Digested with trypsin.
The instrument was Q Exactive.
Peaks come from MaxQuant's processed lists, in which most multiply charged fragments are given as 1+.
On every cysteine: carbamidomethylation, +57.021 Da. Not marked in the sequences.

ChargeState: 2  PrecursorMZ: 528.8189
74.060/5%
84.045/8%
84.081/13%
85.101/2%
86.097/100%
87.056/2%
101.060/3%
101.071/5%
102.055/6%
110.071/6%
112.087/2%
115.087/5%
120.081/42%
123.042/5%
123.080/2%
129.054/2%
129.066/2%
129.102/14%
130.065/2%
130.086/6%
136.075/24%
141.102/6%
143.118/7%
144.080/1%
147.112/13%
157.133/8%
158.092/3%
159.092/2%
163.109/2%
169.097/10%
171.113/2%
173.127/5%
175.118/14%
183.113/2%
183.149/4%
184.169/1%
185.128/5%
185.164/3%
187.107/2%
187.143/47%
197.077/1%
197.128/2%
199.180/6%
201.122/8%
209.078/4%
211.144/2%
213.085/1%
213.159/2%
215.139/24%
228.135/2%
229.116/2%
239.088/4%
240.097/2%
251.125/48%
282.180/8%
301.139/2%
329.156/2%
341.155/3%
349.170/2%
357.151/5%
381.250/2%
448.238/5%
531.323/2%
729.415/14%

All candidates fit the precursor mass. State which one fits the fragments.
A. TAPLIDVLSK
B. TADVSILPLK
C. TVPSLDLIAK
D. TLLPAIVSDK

D, that is, TLLPAIVSDK. Per candidate, the matched b and y ions number 1 for A, 1 for B, 2 for C and 5 for D.

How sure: 0.98
Peak identities:
147.112  y1
349.170  y3
448.238  y4
729.415  y7
215.139  b2
129.102  y1-H2O
130.086  y1-NH3
197.128  b2-H2O
74.060  a1
187.143  a2
141.102  int PA-CO
157.133  int AI-CO
169.097  int PA
183.149  int LP-CO
185.128  int AI
185.164  int IV-CO
187.107  int VS
211.144  int LP
213.159  int IV
282.180  int LPA
381.250  int PAIV
84.081  imm. K-NH3
86.097  imm. L/I